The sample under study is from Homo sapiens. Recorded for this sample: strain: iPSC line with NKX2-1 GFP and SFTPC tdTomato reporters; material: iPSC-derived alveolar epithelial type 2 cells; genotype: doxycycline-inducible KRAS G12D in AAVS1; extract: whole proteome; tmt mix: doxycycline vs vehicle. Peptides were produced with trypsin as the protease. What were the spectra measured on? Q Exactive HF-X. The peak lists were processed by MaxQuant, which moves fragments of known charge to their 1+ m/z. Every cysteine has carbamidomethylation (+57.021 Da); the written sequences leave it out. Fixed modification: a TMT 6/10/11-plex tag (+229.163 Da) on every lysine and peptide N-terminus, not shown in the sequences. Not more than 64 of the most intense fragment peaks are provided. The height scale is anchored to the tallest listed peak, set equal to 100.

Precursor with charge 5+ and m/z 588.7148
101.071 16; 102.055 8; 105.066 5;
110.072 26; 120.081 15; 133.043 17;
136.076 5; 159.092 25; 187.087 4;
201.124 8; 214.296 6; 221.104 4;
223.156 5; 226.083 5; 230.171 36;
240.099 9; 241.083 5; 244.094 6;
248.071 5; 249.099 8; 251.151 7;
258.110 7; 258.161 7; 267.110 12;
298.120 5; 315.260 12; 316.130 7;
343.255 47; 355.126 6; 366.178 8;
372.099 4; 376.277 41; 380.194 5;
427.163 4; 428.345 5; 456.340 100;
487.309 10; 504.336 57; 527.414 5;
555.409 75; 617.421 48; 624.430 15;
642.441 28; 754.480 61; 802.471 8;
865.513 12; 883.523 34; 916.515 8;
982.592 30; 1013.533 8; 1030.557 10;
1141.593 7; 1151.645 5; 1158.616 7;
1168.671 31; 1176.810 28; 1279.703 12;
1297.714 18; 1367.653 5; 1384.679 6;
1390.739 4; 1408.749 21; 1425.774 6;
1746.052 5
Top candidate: ILVSCNNQQDLQEWVEHLQK (99%)
Chemical formula: C123[13C]8H209N33[15N]2O39S | Matched intensity: 89% | Cleavages seen: 17 of 19 | Source protein: Rho guanine nucleotide exchange factor 7 (ARHGEF7, Q14155) | Protein positions: 556-575 | Precursor neutral mass: 2938.538 Da | Order taken from the database: Q9-L11
Annotation:
376.277: y(1)
504.336: y(2)
617.421: y(3)
754.480: y(4)
883.523: y(5)
982.592: y(6)
1168.671: y(7)
1297.714: y(8)
1425.774: y(9)
343.255: b(1)
456.340: b(2)
555.409: b(3)
642.441: b(4)
802.471: b(5)
916.515: b(6)
1030.557: b(7)
1158.616: b(8)
487.309: y(2)-NH3
865.513: y(5)-H2O
1151.645: y(7)-NH3
1279.703: y(8)-H2O
1408.749: y(9)-NH3
624.430: b(4)-H2O
1013.533: b(7)-NH3
1141.593: b(8)-NH3
1384.679: b(10)-NH3
315.260: a(1)
428.345: a(2)
527.414: a(3)
223.156: int HL-CO
240.099: int QE-H2O
244.094: int QD
248.071: int SC
249.099: int EH-H2O
251.151: int HL
258.110: int QE
267.110: int EH
298.120: int EW-H2O
316.130: int EW
366.178: int VEH
380.194: int EHL
101.071: Imm-Q
102.055: Imm-E
110.072: Imm-H
133.043: Imm-C(cam)
159.092: Imm-W
230.171: cleaved tag